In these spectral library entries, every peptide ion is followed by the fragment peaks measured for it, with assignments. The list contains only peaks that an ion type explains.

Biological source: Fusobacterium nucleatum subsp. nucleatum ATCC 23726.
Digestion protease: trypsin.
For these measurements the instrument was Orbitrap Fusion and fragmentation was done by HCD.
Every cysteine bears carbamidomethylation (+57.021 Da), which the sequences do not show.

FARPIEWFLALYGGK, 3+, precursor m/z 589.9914
714.395/999 <b6>
159.092/930 <Imm-W>
424.220/921 <y4>
261.156/789 <y3>
204.134/779 <y2>
608.341/729 <y6>
900.474/633 <b7>
537.303/627 <y5>
721.425/494 <y7>
1019.546/401 <a8>
686.400/354 <a6>
1047.545/352 <b8>
147.113/350 <y1>
375.215/325 <b3>
872.476/314 <a7>
187.108/274 <y2-17>
186.124/251 <y2-18>
243.146/157 <y3-18>
Certainty: 0.99

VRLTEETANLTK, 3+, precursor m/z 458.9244
129.102/999 <y1-18>
147.113/753 <y1>
239.151/399 <b2-17>
599.352/394 <b5>
130.086/380 <y1-17>
248.161/335 <y2>
546.326/221 <y5>
728.394/219 <b6>
571.356/199 <a5>
470.309/191 <b4>
452.298/171 <b4-18>
120.081/165 <b2-17^2+>
256.177/162 <b2>
475.288/157 <y4>
700.399/152 <a6>
444.223/122 <y8-18^2+>
647.372/121 <y6>
Certainty: 0.99

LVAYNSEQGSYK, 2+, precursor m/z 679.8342
136.076/999 <Imm-Y>
185.165/668 <a2>
213.160/426 <b2>
1147.508/200 <y10 M+1>
129.102/200 <y1-18>
1146.507/196 <y10>
147.113/189 <y1>
912.407/172 <y8>
454.230/148 <y4>
798.364/129 <y7>
284.197/111 <b3>
130.086/102 <y1-17>
1075.474/97 <y9>
582.289/92 <y5>
565.264/75 <y5-17>
310.177/74 <y2>
711.332/60 <y6>
895.386/55 <y8-17>
Certainty: 0.99

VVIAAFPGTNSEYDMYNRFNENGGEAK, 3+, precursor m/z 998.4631
1197.009/999 <y21^2+>
199.144/771 <b2>
171.149/496 <a2>
1188.501/468 <y21-17^2+>
256.166/443 <int(IAA)>
312.229/357 <b3>
355.235/352 <int(VIAA)>
383.266/278 <b4>
185.129/260 <int(IA)>
1529.681/253 <y13>
218.150/248 <y2>
454.303/240 <b5>
461.237/220 <y5>
561.272/216 <y10^2+>
1188.005/188 <y21-18^2+>
575.280/185 <y6>
284.198/182 <int(VIA)>
1270.546/182 <y22^2+>
1148.484/177 <y20^2+>
290.151/152 <int(AAF)>
370.174/140 <int(PGTN)>
213.160/127 <int(VI)>
386.205/124 <y4-18>
229.094/124 <int(NGG)>
1012.431/119 <y17^2+>
1235.577/114 <y11>
244.093/99 <int(NE)>
1398.640/98 <y12>
1644.707/97 <y14>
1069.450/97 <y18^2+>
818.364/94 <y8>
Certainty: 0.99